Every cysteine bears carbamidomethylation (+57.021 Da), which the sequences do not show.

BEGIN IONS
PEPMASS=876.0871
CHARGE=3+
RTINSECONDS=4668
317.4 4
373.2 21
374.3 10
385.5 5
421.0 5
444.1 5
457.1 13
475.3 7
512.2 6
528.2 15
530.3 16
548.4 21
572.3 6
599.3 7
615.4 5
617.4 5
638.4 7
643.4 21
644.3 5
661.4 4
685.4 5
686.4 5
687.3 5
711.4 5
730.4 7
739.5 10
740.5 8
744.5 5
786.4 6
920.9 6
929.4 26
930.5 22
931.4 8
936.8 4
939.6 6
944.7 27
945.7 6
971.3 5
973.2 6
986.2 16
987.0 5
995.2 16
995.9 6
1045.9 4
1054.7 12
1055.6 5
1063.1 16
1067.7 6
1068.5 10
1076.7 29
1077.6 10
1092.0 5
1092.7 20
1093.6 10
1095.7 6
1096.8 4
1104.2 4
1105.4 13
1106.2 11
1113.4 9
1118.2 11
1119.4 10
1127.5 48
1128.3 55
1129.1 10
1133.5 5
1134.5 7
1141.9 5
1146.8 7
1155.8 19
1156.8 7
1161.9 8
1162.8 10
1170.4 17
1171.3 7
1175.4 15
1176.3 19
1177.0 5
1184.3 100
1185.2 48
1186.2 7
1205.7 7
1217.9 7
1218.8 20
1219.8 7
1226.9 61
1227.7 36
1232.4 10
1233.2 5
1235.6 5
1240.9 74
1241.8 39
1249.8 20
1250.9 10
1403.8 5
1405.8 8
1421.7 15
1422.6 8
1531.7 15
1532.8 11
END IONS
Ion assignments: 317.4 = y3+ +GLK | 475.3 = y5+ +TG | 638.4 = y6+ +Y | 739.5 = y7+ +T | 939.6 = y9+ +AE | 1095.7 = y10+ +R | 548.4 = y10++ | 1421.7 = y14+ | 711.4 = y14++ | 1092.0 = y21++ | 1235.6 = y24++ +TDA | 373.2 = b3+ +RTD | 572.3 = b5+ +AQ | 686.4 = b6+ +N | 929.4 = b9+ +TAA | 1205.7 = b11+ +YI | 1531.7 = b15+ | 944.7 = b18++ +RAE | 995.2 = b19++ +T | 1076.7 = b20++ +Y | 1155.8 = b22++ +TG | 1184.3 = b23++ +G | 1240.9 = b24++ +L | 1226.9 = y24-H2O++ | 986.2 = b19-H2O++ | 1118.2 = b21-H2O++ | 1127.5 = y22++ or b21++ | 1096.8 = y10+ isotope | 1422.6 = y14+ isotope | 1532.8 = b15+ isotope
Peptide call: RTDAQNTAAYIGN(-17.03)GDRAETYTGGLK
Chance of being right: 0.70

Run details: Experimental condition: organism: Bdellovibrio bacteriovorus; material: cells; extract: sucrose gradient top fraction (soluble cytosolic proteins); method: LTQ Orbitrap Velos, CID, 120 min stepped gradient. Digestion of the proteins employed trypsin. The peptide ions were fragmented by CID. Fragment m/z values are accurate only to about 0.5.